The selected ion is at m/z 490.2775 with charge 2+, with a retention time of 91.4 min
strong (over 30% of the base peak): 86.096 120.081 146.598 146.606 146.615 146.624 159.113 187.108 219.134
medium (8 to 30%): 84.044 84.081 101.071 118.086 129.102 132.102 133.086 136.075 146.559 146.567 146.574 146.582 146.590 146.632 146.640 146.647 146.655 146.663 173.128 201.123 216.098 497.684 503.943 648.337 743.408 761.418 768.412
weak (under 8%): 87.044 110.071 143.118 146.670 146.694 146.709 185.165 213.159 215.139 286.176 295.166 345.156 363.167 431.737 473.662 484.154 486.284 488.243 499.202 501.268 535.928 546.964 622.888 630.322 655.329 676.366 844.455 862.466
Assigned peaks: y1 +V at 118.09; y2 +T at 219.13; b2 +SV at 187.11; b3 +V at 286.18; b5 +SQ at 501.27; b6 +F at 648.34; b7 +I at 761.42; b8 +T at 862.47; y2-18 at 201.12; y6-18 at 676.37; b6-18 at 630.32; b7-18 at 743.41; b8-18 at 844.46; a2 at 159.11; int(SQF-18) at 345.16; int(SQF) at 363.17; imm. Q-17 at 84.04; imm. L/I at 86.10; imm. Q at 101.07; imm. F at 120.08
ID: SVVSQFITV
Probability: 99%
Modified residues: none
Molecular formula: C45H74N10O14
Calculated monoisotopic mass: 978.5386 Da
Error: +1.9 ppm
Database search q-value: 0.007
Taxon: Homo sapiens
Observed mass: 978.540 Da

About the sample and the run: The analysed material came from Homo sapiens. Conditions of this sample: run type: fraction series; strain: SK-N-MC expressing HLA-A*02:01; material: cells; health: Ewing sarcoma; treatment: interferon gamma; dose: 100 IU/mL; time: 24 h; extract: HLA class I peptides (bb7.2 immunoprecipitation); fraction: 8. Digestion: none; peptides measured without protease treatment. Tandem mass spectra were obtained on Orbitrap Fusion by means of HCD fragmentation.